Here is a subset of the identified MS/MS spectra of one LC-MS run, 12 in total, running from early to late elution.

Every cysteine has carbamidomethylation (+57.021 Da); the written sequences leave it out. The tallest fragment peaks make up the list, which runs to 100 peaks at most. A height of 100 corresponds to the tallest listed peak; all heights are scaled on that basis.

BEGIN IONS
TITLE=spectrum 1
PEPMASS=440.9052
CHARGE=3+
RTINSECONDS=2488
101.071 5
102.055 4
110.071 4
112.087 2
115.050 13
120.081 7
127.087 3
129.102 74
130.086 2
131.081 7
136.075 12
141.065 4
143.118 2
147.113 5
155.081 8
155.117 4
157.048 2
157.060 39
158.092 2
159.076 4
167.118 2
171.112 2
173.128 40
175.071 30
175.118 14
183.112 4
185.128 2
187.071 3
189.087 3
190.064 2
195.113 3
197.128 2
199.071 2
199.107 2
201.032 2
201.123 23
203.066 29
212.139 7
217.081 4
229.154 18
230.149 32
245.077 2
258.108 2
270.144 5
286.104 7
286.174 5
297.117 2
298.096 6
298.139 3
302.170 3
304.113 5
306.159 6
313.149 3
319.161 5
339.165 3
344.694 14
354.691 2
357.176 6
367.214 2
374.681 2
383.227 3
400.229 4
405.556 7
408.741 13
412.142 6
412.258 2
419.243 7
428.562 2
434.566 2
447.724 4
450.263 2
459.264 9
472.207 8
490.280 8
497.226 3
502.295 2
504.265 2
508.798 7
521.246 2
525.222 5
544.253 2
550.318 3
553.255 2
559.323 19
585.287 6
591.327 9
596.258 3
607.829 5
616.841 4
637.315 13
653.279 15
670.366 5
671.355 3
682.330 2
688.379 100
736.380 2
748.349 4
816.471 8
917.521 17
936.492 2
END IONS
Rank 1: SDTVTKPTALMR selected as M+1, probability 0.99
Explained intensity: 42% | Species: Marchantia polymorpha | Observed mass: 1319.694 Da (M+1 peak)
Ions assigned: 112.087 is imm. R-NH3 | 158.092 is y1-NH3 | 175.071 is a2 | 175.118 is y1 | 203.066 is b2 | 270.144 is internal PTA | 286.104 is b3-H2O | 286.174 is internal TAL | 302.170 is internal TVT | 304.113 is b3 | 306.159 is y2 | 344.694 is y6++ | 383.227 is internal PTAL | 400.229 is y7-NH3++ | 408.741 is y7++ | 419.243 is y3 | 434.566 is parent-H2O+++ | 450.263 is y8-H2O++ | 459.264 is y8++ | 490.280 is y4 | 508.798 is y9++ | 550.318 is y10-H2O++ | 559.323 is y10++ | 591.327 is y5 | 607.829 is y11-H2O++ | 616.841 is y11++ | 670.366 is y6-H2O | 671.355 is y6-NH3 | 688.379 is y6 | 816.471 is y7 | 917.521 is y8

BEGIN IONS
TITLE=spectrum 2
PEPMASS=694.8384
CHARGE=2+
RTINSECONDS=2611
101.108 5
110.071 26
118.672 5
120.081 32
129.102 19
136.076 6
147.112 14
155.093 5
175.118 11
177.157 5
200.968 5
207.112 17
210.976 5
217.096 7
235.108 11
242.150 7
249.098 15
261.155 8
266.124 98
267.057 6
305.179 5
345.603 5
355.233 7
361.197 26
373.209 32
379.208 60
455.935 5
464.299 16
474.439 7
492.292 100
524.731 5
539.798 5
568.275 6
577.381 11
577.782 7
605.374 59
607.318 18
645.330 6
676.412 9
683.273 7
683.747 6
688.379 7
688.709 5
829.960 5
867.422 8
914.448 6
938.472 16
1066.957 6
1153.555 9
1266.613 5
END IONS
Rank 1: FSSGAAM[Oxidation]IPHPEK selected as M+1, probability 0.99
Explained intensity: 28% | Species: Marchantia polymorpha | Observed mass: 1387.662 Da (M+1 peak)
Ions assigned: 101.108 is imm. K | 110.071 is imm. H | 120.081 is imm. F | 129.102 is y1-H2O | 147.112 is y1 | 207.112 is a2 | 217.096 is b2-H2O | 235.108 is b2 | 373.209 is y3 | 568.275 is y11-H2O++ | 607.318 is y5 | 867.422 is y7 | 938.472 is y8 | 1153.555 is y11

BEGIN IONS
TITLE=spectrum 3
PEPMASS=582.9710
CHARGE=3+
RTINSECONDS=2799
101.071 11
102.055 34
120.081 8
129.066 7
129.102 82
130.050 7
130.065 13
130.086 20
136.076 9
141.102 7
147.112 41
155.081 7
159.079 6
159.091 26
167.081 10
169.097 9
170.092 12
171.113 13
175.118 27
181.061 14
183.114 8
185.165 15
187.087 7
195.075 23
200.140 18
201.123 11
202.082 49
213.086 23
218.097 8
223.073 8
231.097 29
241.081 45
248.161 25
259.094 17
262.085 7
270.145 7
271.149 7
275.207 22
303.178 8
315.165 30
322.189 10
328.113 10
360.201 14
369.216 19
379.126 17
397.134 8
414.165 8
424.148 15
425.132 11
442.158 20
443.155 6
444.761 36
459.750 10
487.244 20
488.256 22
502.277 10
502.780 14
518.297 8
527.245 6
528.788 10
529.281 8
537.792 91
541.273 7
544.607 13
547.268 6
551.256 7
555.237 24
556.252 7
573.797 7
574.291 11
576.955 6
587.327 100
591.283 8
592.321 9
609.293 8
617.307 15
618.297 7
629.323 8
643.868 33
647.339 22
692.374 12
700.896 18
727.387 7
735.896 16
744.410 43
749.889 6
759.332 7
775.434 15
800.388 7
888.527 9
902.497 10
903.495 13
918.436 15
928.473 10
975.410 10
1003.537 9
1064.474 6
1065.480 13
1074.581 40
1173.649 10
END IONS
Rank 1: EESNLVADLKENEKK selected as M+1, probability 0.99
Explained intensity: 58% | Observed mass: 1745.891 Da (M+1 peak)
Ions assigned: 102.055 is a1 | 129.102 is y1-H2O | 130.086 is y1-NH3 | 147.112 is y1 | 171.113 is internal VA | 202.082 is internal SN | 231.097 is a2 | 241.081 is b2-H2O | 259.094 is b2 | 275.207 is y2 | 315.165 is y5-H2O++ | 328.113 is b3-H2O | 442.158 is b4-H2O | 444.761 is y7++ | 502.277 is y8++ | 502.780 is y8++ isotope | 518.297 is y4 | 528.788 is y9-H2O++ | 529.281 is y9-NH3++ | 537.792 is y9++ | 541.273 is b10-H2O++ | 555.237 is b5-H2O | 576.955 is parent-NH3+++ | 587.327 is y10++ | 629.323 is y5-H2O | 643.868 is y11++ | 647.339 is y5 | 692.374 is y12-NH3++ | 700.896 is y12++ | 735.896 is y13-NH3++ | 744.410 is y13++ | 775.434 is y6 | 800.388 is b14++ | 888.527 is y7 | 1003.537 is y8 | 1074.581 is y9 | 1173.649 is y10

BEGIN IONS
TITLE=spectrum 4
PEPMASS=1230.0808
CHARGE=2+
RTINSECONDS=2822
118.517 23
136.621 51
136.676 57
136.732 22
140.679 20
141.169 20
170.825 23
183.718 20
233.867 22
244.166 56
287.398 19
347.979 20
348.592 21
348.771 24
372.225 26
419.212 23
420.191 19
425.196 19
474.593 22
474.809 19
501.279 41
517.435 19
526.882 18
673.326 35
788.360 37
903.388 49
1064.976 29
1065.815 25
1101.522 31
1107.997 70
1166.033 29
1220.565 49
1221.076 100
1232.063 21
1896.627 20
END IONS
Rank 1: KRTDGDDDVVGTQSYGASAYGAPK selected as M+1, probability 0.90
Explained intensity: 45% | Species: Marchantia polymorpha | Observed mass: 2458.147 Da (M+1 peak)
Ions assigned: 244.166 is y2 | 372.225 is y4 | 501.279 is b4 | 673.326 is b6 | 788.360 is b7 | 903.388 is b8 | 1101.522 is b10 | 1107.997 is b22++ | 1220.565 is parent-H2O++ | 1221.076 is parent-NH3++

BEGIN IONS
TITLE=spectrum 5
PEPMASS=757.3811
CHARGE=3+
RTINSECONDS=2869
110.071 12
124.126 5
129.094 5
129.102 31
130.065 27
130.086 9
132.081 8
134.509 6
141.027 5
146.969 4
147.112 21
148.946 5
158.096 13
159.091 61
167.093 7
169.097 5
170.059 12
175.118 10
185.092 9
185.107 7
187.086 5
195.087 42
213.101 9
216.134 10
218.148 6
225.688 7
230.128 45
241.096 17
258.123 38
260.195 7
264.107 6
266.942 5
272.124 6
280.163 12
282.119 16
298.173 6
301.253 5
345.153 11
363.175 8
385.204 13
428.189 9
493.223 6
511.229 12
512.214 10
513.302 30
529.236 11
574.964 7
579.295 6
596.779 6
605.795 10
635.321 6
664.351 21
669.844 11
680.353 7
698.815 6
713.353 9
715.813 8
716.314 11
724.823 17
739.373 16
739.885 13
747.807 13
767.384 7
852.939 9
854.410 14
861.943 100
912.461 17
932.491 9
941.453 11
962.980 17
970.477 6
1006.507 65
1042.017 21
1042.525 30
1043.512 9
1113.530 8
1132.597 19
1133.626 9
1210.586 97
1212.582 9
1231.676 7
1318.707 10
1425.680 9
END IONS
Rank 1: WASTTPSLSKPATSSSTTTTTR selected as M+1, probability 0.99
Explained intensity: 56% | Species: Marchantia polymorpha | Observed mass: 2269.121 Da (M+1 peak)
Ions assigned: 159.091 is imm. W | 169.097 is internal PA | 175.118 is y1 | 185.092 is internal PS | 216.134 is internal SK | 230.128 is a2 | 258.123 is b2 | 280.163 is internal PSL-H2O | 298.173 is internal PSL | 345.153 is b3 | 385.204 is internal PSLS | 428.189 is b4-H2O | 513.302 is internal PSLSK | 529.236 is b5-H2O | 605.795 is y12++ | 669.844 is y13++ | 680.353 is y6 | 713.353 is y14++ | 767.384 is y7 | 852.939 is y17-H2O++ | 854.410 is y8 | 861.943 is y17++ | 912.461 is y18++ | 941.453 is y9 | 962.980 is y19++ | 1006.507 is y20++ | 1042.017 is y21++ | 1042.525 is b10-NH3 | 1113.530 is y11 | 1210.586 is y12

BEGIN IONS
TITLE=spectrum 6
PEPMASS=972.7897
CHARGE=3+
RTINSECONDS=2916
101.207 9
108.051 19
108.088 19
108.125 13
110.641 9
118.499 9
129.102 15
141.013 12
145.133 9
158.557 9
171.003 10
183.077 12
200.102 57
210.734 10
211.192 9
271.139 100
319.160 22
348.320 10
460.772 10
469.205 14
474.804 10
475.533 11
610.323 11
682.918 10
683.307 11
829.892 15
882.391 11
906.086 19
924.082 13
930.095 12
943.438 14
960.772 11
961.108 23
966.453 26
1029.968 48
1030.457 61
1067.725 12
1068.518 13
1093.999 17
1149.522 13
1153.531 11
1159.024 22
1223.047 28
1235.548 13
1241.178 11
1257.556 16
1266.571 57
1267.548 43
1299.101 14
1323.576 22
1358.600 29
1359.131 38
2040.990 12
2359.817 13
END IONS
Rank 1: AQAISEEKPSSEAGVDREYEEYKGDK selected as M+1, probability 0.90
Explained intensity: 45% | Observed mass: 2915.347 Da (M+1 peak)
Ions assigned: 129.102 is y1-H2O | 183.077 is b2-NH3 | 200.102 is b2 | 271.139 is b3 | 319.160 is y3 | 610.323 is y5 | 829.892 is y14++ | 906.086 is y24+++ | 966.453 is parent-H2O+++ | 1029.968 is y18++ | 1093.999 is y19++ | 1149.522 is y20-H2O++ | 1153.531 is b21++ | 1223.047 is y21++ | 1257.556 is y22-H2O++ | 1266.571 is y22++ | 1299.101 is b23++

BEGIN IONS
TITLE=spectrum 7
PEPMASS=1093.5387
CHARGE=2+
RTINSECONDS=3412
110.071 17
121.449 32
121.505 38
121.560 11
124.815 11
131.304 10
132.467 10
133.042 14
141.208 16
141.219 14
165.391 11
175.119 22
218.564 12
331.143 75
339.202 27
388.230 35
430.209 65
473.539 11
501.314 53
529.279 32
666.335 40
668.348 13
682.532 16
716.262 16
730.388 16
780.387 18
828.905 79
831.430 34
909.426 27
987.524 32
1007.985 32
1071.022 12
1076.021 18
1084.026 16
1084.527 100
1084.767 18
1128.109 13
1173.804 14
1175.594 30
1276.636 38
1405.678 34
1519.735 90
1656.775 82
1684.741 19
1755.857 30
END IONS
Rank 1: AVCVVHNETSTGVTNDIGGVR selected as M+1, probability 0.99
Explained intensity: 76% | Species: Marchantia polymorpha | Observed mass: 2185.063 Da (M+1 peak)
Ions assigned: 110.071 is imm. H | 133.042 is imm. C(cam) | 175.119 is y1 | 331.143 is b3 | 388.230 is y4 | 430.209 is b4 | 501.314 is y5 | 529.279 is b5 | 666.335 is b6 | 730.388 is y7 | 780.387 is b7 | 828.905 is y16++ | 831.430 is y8 | 909.426 is b8 | 987.524 is y10 | 1007.985 is y19++ | 1084.026 is parent-H2O++ | 1084.527 is parent-NH3++ | 1175.594 is y12 | 1276.636 is y13 | 1405.678 is y14 | 1519.735 is y15 | 1656.775 is y16 | 1684.741 is b16 | 1755.857 is y17

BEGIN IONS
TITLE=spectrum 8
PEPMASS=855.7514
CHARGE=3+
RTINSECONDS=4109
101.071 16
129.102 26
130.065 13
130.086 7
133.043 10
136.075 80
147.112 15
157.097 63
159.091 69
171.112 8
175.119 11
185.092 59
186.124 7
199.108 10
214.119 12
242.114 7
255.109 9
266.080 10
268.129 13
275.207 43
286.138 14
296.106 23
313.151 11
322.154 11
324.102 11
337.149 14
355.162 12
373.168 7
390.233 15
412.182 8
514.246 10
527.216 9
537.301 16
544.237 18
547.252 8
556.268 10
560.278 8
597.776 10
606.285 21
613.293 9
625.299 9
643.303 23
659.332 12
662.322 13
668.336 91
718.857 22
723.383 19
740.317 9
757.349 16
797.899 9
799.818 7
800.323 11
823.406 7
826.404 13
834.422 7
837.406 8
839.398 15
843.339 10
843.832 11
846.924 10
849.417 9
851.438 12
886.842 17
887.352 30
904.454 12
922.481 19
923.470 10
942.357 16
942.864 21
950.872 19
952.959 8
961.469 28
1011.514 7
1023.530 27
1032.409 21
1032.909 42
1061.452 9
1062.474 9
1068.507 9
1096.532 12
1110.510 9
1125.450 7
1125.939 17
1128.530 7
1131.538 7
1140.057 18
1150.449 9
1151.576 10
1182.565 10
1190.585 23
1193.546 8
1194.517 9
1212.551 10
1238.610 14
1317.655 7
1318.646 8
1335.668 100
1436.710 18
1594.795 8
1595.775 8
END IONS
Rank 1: SPTSGNVNVNGTTPSQTAQWFDKK selected as M+1, probability 0.99
Explained intensity: 64% | Observed mass: 2564.232 Da (M+1 peak)
Ions assigned: 101.071 is imm. Q | 129.102 is y1-H2O | 130.086 is y1-NH3 | 147.112 is y1 | 157.097 is a2 | 159.091 is imm. W | 171.112 is internal PT-CO | 185.092 is b2 | 186.124 is internal NV-CO | 199.108 is internal PT | 214.119 is internal NV | 268.129 is b3-H2O | 275.207 is y2 | 286.138 is b3 | 313.151 is internal PSQ | 355.162 is b4-H2O | 373.168 is b4 | 390.233 is y3 | 412.182 is b5-H2O | 527.216 is b6-NH3 | 537.301 is y4 | 544.237 is b6 | 556.268 is internal PTSGNV | 613.293 is internal PSQTAQ | 625.299 is b7-H2O | 643.303 is b7 | 659.332 is y11-H2O++ | 668.336 is y11++ | 718.857 is y12++ | 723.383 is y5 | 740.317 is b8-NH3 | 757.349 is b8 | 797.899 is y14++ | 826.404 is y23+++ | 834.422 is y6-NH3 | 839.398 is b9-NH3 | 849.417 is parent-H2O+++ | 851.438 is y6 | 904.454 is y16++ | 922.481 is y7 | 952.959 is y17-NH3++ | 961.469 is y17++ | 1023.530 is y8 | 1096.532 is y20++ | 1110.510 is b12-H2O | 1128.530 is b12 | 1131.538 is y21-NH3++ | 1140.057 is y21++ | 1151.576 is y9 | 1190.585 is y22++ | 1212.551 is b13-NH3 | 1238.610 is y10 | 1317.655 is y11-H2O | 1318.646 is y11-NH3 | 1335.668 is y11 | 1436.710 is y12 | 1594.795 is y14

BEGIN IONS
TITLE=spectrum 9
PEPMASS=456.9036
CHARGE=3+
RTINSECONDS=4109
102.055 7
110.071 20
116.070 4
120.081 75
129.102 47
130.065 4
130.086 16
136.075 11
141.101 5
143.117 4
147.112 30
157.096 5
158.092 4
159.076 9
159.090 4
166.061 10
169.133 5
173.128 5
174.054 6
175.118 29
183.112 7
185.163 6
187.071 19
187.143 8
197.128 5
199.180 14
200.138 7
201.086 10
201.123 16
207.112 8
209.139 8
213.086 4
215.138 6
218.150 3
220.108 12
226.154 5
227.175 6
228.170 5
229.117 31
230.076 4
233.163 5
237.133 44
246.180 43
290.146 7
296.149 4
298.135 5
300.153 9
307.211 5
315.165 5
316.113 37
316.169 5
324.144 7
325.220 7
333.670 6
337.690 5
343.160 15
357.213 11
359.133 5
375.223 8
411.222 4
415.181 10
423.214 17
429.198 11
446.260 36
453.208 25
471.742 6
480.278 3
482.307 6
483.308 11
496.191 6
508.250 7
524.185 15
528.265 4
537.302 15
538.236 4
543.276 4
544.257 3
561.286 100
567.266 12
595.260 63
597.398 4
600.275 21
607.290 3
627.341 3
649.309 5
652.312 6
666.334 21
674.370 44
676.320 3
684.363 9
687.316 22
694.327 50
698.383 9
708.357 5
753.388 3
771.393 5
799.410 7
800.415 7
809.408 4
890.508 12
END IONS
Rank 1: VHWDGVIDAEVK selected as M+1, probability 0.99
Explained intensity: 52% | Observed mass: 1367.689 Da (M+1 peak)
Ions assigned: 102.055 is imm. E | 110.071 is imm. H | 129.102 is y1-H2O | 130.086 is y1-NH3 | 147.112 is y1 | 159.090 is imm. W | 209.139 is a2 | 228.170 is y2-H2O | 237.133 is b2 | 246.180 is y2 | 298.135 is b5++ | 300.153 is internal IDA | 316.113 is internal DAE | 337.690 is y6++ | 357.213 is y3-H2O | 359.133 is internal WDG | 375.223 is y3 | 415.181 is internal DAEV | 423.214 is b3 | 429.198 is internal IDAE | 446.260 is y4 | 496.191 is internal HWDG | 538.236 is b4 | 543.276 is y5-H2O | 544.257 is y5-NH3 | 561.286 is y5 | 567.266 is a5 | 595.260 is b5 | 666.334 is a6 | 674.370 is y6 | 676.320 is b6-H2O | 694.327 is b6

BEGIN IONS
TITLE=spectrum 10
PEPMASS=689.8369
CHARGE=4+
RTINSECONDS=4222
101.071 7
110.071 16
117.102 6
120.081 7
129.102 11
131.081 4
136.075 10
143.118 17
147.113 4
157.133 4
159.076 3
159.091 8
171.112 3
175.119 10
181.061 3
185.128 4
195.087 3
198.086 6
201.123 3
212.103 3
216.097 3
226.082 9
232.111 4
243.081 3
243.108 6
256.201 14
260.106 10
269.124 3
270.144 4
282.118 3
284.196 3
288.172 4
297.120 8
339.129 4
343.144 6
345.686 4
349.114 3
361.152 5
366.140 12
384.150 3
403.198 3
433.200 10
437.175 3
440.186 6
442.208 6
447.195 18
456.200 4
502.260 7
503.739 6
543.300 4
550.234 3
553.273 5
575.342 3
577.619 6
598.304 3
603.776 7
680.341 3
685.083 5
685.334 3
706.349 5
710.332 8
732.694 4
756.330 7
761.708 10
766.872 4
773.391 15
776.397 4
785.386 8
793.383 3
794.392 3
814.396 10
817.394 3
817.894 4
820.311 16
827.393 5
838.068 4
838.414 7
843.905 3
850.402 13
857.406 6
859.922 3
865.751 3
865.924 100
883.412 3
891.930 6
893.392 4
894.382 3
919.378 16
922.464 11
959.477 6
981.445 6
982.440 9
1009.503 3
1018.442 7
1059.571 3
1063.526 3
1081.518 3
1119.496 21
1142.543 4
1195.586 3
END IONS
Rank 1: QNASASASGHIPTLNVANTDDDRFPR selected as M+2, probability 0.99
Explained intensity: 51% | Observed mass: 2755.318 Da (M+2 peak)
Ions assigned: 101.071 is a1 | 110.071 is imm. H | 120.081 is imm. F | 131.081 is internal AS-CO | 143.118 is internal VA-CO | 159.076 is internal AS | 171.112 is internal VA | 175.119 is y1 | 195.087 is internal GH | 198.086 is internal NT-H2O | 216.097 is internal NT | 226.082 is b2-NH3 | 243.108 is b2 | 282.118 is internal SGH | 288.172 is y4++ | 297.120 is b3-NH3 | 345.686 is y5++ | 384.150 is b4-NH3 | 403.198 is y6++ | 447.195 is b10-H2O++ | 456.200 is b10++ | 503.739 is b11-H2O++ | 575.342 is y4 | 577.619 is y15+++ | 603.776 is y10++ | 685.083 is parent-NH3++++ | 685.334 is parent-NH3++++ isotope | 710.332 is y12++ | 732.694 is y20+++ | 756.330 is b9-H2O | 761.708 is y21+++ | 766.872 is y13++ | 785.386 is y22+++ | 814.396 is y23+++ | 817.394 is y14++ | 817.894 is y14++ isotope | 838.068 is y24+++ | 857.406 is y15-NH3++ | 865.924 is y15++ | 893.392 is b10-H2O | 922.464 is y16++

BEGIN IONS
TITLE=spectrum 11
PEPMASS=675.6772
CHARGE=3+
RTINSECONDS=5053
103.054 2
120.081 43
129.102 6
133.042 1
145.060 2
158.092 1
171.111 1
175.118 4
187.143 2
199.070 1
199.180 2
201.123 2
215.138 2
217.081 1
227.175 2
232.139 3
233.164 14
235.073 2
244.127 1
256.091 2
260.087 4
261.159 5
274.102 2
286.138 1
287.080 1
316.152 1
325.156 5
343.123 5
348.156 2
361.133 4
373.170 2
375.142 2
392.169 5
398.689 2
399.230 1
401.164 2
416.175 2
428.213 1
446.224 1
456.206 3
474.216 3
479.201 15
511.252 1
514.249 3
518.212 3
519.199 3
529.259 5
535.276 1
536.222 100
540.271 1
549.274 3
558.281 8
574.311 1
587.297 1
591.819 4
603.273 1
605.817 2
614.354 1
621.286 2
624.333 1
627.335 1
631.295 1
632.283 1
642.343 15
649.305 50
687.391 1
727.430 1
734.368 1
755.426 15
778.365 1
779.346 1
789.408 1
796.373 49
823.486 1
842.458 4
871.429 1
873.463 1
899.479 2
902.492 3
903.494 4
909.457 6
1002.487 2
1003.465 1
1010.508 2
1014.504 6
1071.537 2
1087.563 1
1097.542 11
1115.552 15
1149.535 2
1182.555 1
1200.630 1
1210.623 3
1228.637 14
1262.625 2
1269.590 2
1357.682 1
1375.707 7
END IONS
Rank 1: KDGDLLISGDTLFIGSCGR selected as M+1, probability 0.99
Explained intensity: 88% | Species: Marchantia polymorpha | Observed mass: 2024.010 Da (M+1 peak)
Ions assigned: 120.081 is imm. F | 133.042 is imm. C(cam) | 145.060 is internal SG | 158.092 is y1-NH3 | 171.111 is internal IG | 175.118 is y1 | 187.143 is internal TL-CO | 199.070 is internal DT-H2O | 199.180 is internal LL-CO | 201.123 is internal IS | 215.138 is internal TL | 217.081 is internal DT | 227.175 is internal LL | 232.139 is y2 | 233.164 is internal LF-CO | 244.127 is b2 | 256.091 is internal GDT-H2O | 260.087 is internal SGD | 261.159 is internal LF | 274.102 is internal GDT | 286.138 is internal GDL | 316.152 is y6-H2O++ | 325.156 is y6++ | 361.133 is internal SGDT | 373.170 is internal ISGD | 375.142 is y3-NH3 | 392.169 is y3 | 398.689 is y7++ | 401.164 is internal DGDL | 416.175 is b4 | 446.224 is y8-H2O++ | 479.201 is y4 | 511.252 is b5-H2O | 518.212 is y5-H2O | 519.199 is y5-NH3 | 529.259 is b5 | 536.222 is y5 | 549.274 is b11-H2O++ | 558.281 is b11++ | 605.817 is b12-H2O++ | 624.333 is b6-H2O | 631.295 is y6-H2O | 632.283 is y6-NH3 | 642.343 is b6 | 649.305 is y6 | 727.430 is a7 | 755.426 is b7 | 778.365 is y7-H2O | 779.346 is y7-NH3 | 796.373 is y7 | 842.458 is b8 | 899.479 is b9 | 909.457 is y8 | 1010.508 is y9 | 1014.504 is b10 | 1087.563 is a11 | 1097.542 is b11-H2O | 1115.552 is b11 | 1182.555 is y11 | 1210.623 is b12-H2O | 1228.637 is b12 | 1269.590 is y12 | 1357.682 is b13-H2O | 1375.707 is b13

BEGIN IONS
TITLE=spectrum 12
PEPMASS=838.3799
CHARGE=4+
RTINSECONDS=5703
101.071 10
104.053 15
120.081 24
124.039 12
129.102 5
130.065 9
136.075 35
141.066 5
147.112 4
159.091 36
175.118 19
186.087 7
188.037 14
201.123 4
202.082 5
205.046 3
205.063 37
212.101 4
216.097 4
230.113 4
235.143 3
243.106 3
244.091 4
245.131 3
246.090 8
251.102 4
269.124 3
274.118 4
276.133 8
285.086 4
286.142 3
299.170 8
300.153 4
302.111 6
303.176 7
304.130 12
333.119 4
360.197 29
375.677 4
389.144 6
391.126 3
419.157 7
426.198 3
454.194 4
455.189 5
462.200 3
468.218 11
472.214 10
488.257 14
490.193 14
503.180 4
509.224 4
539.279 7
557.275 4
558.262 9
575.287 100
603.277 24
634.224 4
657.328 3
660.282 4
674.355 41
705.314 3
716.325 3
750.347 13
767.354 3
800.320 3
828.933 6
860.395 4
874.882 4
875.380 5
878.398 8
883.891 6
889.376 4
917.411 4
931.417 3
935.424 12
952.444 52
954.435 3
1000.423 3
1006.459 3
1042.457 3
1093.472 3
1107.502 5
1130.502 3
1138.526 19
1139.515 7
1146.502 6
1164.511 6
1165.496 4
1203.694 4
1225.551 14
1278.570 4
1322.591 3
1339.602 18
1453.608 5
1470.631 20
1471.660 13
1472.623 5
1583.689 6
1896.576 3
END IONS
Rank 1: GM[Oxidation]VDALFQGATGMGTQNAIMNSWDYVSQGQR selected as M+1, probability 0.95
Explained intensity: 74% | Observed mass: 3349.490 Da (M+1 peak)
Ions assigned: 101.071 is imm. Q | 104.053 is imm. M | 120.081 is imm. F | 136.075 is imm. Y | 141.066 is b2-CH4SO | 159.091 is imm. W | 175.118 is y1 | 186.087 is internal QG | 202.082 is internal NS | 205.063 is b2 | 212.101 is internal TQ-H2O | 216.097 is internal SQ | 230.113 is internal TQ | 243.106 is internal QN | 245.131 is internal IM | 246.090 is internal MN | 274.118 is internal SW | 276.133 is a3 | 299.170 is internal NAI | 300.153 is internal DAL | 302.111 is internal WD | 303.176 is y2 | 304.130 is b3 | 333.119 is internal MNS | 360.197 is y3 | 389.144 is internal SWD | 419.157 is b4 | 426.198 is b5-CH4SO | 462.200 is a5 | 488.257 is y4 | 490.193 is b5 | 539.279 is b6-CH4SO | 557.275 is y5-H2O | 558.262 is y5-NH3 | 575.287 is y5 | 603.277 is b6 | 657.328 is y6-NH3 | 674.355 is y6 | 750.347 is b7 | 860.395 is b8-H2O | 878.398 is b8 | 917.411 is b9-H2O | 935.424 is b9 | 952.444 is y8 | 1006.459 is b10 | 1107.502 is b11 | 1138.526 is y9 | 1225.551 is y10 | 1339.602 is y11 | 1453.608 is y12-NH3 | 1470.631 is y12

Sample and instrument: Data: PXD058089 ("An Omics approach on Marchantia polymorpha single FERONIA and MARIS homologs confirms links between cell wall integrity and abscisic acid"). Material from Marchantia polymorpha was analysed. Experimental condition: run type: fraction series; material: thallus with rhizoids; pooled conditions: Tak-1, Tak-2, Mpfer-1, Mpmri-1; extract: strong cation exchange fractionation; fraction: SCX fraction 8. Digestion: trypsin. The peptide ions were fragmented by HCD; the mass spectrometer was Q Exactive Plus.